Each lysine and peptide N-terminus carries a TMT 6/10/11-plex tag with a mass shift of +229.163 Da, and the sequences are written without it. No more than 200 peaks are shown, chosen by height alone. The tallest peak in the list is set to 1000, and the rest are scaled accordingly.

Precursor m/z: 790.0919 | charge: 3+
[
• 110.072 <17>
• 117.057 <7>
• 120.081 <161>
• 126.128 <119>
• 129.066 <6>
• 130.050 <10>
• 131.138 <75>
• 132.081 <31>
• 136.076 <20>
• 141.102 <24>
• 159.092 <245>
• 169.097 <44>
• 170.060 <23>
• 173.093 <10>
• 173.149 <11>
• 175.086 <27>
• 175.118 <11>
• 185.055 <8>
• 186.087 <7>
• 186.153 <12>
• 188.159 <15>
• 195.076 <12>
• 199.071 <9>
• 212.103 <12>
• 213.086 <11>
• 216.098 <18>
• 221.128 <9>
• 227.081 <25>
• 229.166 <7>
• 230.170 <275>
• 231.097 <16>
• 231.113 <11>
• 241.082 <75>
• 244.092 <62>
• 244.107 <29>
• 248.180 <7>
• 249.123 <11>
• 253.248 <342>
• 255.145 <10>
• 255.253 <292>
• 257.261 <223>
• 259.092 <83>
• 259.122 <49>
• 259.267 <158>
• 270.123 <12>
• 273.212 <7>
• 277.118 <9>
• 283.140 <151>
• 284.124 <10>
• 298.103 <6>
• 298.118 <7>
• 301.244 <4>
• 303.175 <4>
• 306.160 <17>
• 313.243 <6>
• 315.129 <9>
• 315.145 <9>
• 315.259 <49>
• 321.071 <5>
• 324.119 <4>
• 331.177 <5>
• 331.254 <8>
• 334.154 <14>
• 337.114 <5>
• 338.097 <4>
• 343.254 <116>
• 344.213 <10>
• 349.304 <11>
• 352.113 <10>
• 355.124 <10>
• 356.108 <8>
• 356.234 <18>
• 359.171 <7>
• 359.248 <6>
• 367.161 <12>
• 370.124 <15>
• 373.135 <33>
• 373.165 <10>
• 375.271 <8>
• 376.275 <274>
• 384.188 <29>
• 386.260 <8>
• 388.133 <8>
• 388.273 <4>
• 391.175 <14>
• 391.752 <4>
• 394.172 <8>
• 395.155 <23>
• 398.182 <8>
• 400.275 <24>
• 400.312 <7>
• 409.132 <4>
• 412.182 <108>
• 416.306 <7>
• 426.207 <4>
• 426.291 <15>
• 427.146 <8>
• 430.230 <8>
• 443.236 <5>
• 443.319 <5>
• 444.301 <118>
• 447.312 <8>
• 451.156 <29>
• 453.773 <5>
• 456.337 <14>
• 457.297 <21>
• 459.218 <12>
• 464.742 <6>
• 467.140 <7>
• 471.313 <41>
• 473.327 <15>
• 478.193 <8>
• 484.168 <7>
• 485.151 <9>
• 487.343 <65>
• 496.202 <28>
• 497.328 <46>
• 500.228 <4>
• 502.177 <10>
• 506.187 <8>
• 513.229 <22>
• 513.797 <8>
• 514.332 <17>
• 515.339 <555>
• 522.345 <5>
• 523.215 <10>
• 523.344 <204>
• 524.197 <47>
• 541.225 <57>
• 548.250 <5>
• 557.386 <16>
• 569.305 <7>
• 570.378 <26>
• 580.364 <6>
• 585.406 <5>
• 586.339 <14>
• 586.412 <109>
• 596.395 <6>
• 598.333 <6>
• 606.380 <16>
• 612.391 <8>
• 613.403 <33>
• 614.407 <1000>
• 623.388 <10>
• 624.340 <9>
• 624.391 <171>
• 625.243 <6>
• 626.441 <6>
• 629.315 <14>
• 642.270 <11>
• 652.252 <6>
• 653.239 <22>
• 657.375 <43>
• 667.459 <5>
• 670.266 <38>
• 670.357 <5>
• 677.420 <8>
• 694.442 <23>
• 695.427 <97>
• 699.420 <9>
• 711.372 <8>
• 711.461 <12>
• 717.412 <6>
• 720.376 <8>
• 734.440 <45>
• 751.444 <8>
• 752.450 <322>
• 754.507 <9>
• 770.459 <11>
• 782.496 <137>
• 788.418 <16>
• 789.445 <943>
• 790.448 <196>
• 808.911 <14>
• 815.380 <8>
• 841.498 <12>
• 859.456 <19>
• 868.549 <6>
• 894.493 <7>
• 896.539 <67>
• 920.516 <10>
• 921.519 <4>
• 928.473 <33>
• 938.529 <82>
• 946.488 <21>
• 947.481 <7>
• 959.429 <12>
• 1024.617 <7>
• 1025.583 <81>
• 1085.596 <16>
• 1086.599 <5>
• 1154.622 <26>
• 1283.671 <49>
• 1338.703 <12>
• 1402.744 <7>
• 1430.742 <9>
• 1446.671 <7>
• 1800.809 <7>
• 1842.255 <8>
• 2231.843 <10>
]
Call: ITAVPANEEEFWGATFK - 99%
Modifications: only the fixed ones
Chemical formula: C105[13C]8H168N22[15N]2O31
Precursor error: +0.9 ppm
Explained intensity: 60%
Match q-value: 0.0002
From protein: DUF3700 domain-containing protein (KIW84_014940, A0A9D5BPE0)
Precursor neutral mass: 2367.254 Da
Residues whose order the peaks leave open: none
Fragment assignments: 376.275 y1, 523.344 y2, 624.391 y3, 695.427 y4, 752.450 y5, 938.529 y6, 1085.596 y7, 343.254 b1, 444.301 b2, 515.339 b3, 614.407 b4, 711.461 b5, 782.496 b6, 896.539 b7, 1025.583 b8, 1154.622 b9, 1283.671 b10, 1430.742 b11, 359.248 y1-17, 606.380 y3-18, 677.420 y4-18, 734.440 y5-18, 920.516 y6-18, 426.291 b2-18, 497.328 b3-18, 596.395 b4-18, 315.259 a1, 416.306 a2, 487.343 a3, 586.412 a4, 754.507 a6, 868.549 a7, 1402.744 a11, 129.066 int(GA), 141.102 int(PA-28), 169.097 int(PA), 173.093 int(TA), 186.087 int(AN), 216.098 int(NE-28), 221.128 int(TF-28), 231.097 int(EE-28), 231.113 int(TF-18), 241.082 int(EE-18), 244.092 int(NE), 244.107 int(WG), 249.123 int(TF), 259.092 int(EE), 277.118 int(EF), 283.140 int(PAN), 306.160 int(FW-28), 315.129 int(ANE), 315.145 int(WGA), 334.154 int(FW), 355.124 int(NEE-18), 370.124 int(EEE-18), 373.135 int(NEE), 388.133 int(EEE), 391.175 int(FWG), 412.182 int(PANE), 502.177 int(NEEE), 541.225 int(PANEE), 670.266 int(PANEEE), 120.081 Imm-F, 159.092 Imm-W, 230.170 whole tag, 126.128 reporter, 131.138 reporter, 921.519 y6-18 iso1, 1086.599 y7 iso1

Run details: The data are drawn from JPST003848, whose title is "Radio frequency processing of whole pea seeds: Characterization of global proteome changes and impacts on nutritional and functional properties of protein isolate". The sample was taken from Lathyrus oleraceus subsp. oleraceus. Sample details: material: seed protein isolate. Proteins were subjected to digestion with trypsin. The spectra were recorded on Q Exactive.